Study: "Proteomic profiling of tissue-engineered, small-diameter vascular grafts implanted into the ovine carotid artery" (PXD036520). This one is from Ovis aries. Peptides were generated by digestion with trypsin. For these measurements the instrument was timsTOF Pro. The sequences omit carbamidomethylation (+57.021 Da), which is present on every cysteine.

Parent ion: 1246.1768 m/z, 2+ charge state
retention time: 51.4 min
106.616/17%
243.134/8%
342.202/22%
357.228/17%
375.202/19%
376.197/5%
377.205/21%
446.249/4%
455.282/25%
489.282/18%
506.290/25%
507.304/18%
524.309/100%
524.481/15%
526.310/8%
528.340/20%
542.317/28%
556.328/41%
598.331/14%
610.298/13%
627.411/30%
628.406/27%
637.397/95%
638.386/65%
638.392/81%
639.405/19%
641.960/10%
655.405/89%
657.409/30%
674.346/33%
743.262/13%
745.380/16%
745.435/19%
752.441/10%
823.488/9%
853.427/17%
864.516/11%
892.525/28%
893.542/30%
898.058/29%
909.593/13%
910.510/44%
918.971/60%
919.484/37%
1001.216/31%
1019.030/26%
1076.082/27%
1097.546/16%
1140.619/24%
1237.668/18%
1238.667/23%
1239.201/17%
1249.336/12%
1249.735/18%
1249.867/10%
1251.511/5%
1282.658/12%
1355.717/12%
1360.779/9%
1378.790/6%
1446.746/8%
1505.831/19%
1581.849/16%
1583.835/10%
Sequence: VLELSIPASPEQIQQLAGEIAER
Probability: 99%
Molecular formula: C109H183N29O37
Theoretical neutral mass: 2490.3330 Da
Bond coverage: 12 of 22
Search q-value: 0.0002
Order not shown by the fragments: V1-E3, P10-E11, Q12-Q14, Q15-L16, G18-I20, A21-R23
Peak annotations: LE internal 243.134 | b3 342.202 | y3 375.202 | b4 455.282 | b5-18 524.309 | b5 542.317 | b6-18 637.397 | b6 655.405 | y6 674.346 | y7 745.380 | b7 752.441 | b8 823.488 | b9-18 892.525 | b9 910.510 | y17^2+ 918.971 | y19^2+ 1019.030 | y10-17 1097.546 | precursor-17^2+ 1237.668 | y12 1355.717 | b14 1505.831 | y14 1581.849